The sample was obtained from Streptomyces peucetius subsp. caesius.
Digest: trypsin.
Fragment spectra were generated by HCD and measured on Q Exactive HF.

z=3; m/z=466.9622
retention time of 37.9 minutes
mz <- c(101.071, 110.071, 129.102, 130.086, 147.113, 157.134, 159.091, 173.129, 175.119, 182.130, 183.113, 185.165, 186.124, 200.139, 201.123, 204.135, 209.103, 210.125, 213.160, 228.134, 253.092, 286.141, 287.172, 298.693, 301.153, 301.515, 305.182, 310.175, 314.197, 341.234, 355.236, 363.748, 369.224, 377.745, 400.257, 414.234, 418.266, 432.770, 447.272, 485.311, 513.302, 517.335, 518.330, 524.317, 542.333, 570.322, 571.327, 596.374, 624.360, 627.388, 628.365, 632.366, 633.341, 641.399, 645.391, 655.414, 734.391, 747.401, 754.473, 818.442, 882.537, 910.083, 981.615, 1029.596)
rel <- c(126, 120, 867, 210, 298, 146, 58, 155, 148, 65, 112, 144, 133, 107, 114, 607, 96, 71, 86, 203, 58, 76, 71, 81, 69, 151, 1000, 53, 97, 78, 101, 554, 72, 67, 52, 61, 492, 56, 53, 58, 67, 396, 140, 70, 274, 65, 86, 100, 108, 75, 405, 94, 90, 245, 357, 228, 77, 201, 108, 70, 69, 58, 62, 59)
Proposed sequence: IKKGDLVQVITGK
Reliability: 99%
Competing matches: nothing close
Mods: none
Molecular formula: C63H115N17O18
Mass error: +3.0 ppm
Backbone bonds with an ion: 9 of 12
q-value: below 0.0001
From protein: Large ribosomal subunit protein uL24 (rplX, A0ABY6IDG6)
Fragment matches: Imm-Q at 101.071; y1-H2O at 129.102; y1-NH3 at 130.086; y1 at 147.113; int. LV-CO at 185.165; y2-H2O at 186.124; int. VQ-CO at 200.139; y4-NH3 2+ at 201.123; y2 at 204.135; int. LV at 213.160; int. VQ at 228.134; int. GDL at 286.141; y3-H2O at 287.172; int. KGD at 301.153; y3 at 305.182; y6-H2O 2+ at 314.197; b7 2+ at 377.745; y4-H2O at 400.257; int. KGDL at 414.234; y4 at 418.266; b8-H2O 2+ at 432.770; y5 at 517.335; b5-H2O at 524.317; b5 at 542.333; y6-H2O at 627.388; y6-NH3 at 628.365; y6 at 645.391; b6 at 655.414; b8 at 882.537; b9 at 981.615; y10 at 1029.596